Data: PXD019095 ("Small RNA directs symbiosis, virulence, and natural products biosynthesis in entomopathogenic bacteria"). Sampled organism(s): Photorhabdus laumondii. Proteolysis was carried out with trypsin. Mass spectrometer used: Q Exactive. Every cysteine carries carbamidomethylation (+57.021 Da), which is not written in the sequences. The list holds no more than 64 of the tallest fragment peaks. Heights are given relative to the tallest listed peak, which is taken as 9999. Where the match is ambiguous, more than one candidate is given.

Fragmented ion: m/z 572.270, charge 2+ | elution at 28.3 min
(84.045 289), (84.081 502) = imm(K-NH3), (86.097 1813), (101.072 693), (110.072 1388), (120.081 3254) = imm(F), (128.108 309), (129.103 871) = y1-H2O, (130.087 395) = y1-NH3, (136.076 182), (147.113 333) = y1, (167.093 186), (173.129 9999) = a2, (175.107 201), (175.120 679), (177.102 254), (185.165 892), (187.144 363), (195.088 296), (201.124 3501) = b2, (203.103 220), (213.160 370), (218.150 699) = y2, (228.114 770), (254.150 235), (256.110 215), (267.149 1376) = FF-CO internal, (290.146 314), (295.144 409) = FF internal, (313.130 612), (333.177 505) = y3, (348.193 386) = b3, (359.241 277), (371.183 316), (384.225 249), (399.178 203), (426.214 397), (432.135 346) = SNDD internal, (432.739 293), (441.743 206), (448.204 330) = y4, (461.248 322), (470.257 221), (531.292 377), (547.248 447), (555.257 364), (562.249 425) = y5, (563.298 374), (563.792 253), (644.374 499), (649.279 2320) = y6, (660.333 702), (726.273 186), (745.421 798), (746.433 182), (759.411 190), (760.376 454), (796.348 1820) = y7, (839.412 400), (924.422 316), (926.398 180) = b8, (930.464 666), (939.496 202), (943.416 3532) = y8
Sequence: TVFFSNDDAK
P(correct): 0.99
Modified residues: none
Formula: C51H74N12O18
Calculated mass: 1142.5244 Da
Matched intensity: 62%
Bonds covered: 8 of 9